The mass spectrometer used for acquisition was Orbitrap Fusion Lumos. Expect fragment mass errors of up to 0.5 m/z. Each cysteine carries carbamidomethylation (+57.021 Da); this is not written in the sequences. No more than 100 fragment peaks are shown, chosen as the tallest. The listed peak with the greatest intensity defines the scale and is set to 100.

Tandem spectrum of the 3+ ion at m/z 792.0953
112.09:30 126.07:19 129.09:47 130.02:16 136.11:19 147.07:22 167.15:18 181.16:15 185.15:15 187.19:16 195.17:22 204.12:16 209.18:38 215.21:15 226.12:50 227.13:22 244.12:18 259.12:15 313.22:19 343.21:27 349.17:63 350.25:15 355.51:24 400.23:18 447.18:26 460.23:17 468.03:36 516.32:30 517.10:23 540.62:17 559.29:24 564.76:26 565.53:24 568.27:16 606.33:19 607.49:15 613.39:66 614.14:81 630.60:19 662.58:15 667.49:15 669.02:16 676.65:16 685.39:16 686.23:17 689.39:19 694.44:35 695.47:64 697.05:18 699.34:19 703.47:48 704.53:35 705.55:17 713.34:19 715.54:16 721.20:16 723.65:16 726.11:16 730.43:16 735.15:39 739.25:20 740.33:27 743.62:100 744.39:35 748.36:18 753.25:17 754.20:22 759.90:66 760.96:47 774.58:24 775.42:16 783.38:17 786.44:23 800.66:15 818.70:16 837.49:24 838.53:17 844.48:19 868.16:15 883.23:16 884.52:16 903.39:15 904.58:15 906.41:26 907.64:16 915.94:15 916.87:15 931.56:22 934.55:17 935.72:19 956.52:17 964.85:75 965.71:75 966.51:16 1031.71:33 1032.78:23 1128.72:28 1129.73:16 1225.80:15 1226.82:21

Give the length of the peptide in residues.
23 residues long.

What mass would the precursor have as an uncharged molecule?
Neutral mass = 3 × (m/z − 1.00728) = 2373.264 Da.

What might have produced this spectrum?
AHGT(ph)PPPVSPKPPPPPTAPKPVK
Assignment confidence: 90%
Lower-ranked matches: AHGTPPPVS(ph)PKPPPPPTAPKPVK [5%]

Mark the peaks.
b22^3 at 743.62, y19^2 at 964.85, y12^2 at 613.39, precursor-H3PO4^3 at 759.90, b4-H3PO4 at 349.17, y1-H2O at 129.09, b2 at 209.18, y9^2 at 468.03, y10 at 1031.71, y10^2 or a5 at 516.32, y11 at 1128.72, y3 at 343.21, y7 at 740.33, b9-H2O at 906.41, b4 at 447.18, y8 or b8 at 837.49, y10+i at 1032.78, precursor-H2O^3 at 786.44, y1 at 147.07, y9 at 934.55, y14^2 at 726.11, y11+i at 1129.73, y5 at 568.27, a2 at 181.16, y12 at 1225.80, b4-H3PO4+i at 350.25

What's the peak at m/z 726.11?
The signal at m/z 726.11 is annotated y14^2: the last 14 residues (PKPPPPPTAPKPVK), charge 2+.

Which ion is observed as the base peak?
The m/z 743.62 peak is b22^3, meaning the first 22 residues (AHGTPPPVSPKPPPPPTAPKPV), charge 3+.

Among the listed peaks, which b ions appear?
b2, b4 and b22.

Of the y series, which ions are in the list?
y1, y3, y5, y7, y9, y10, y11, y12, y14 and y19.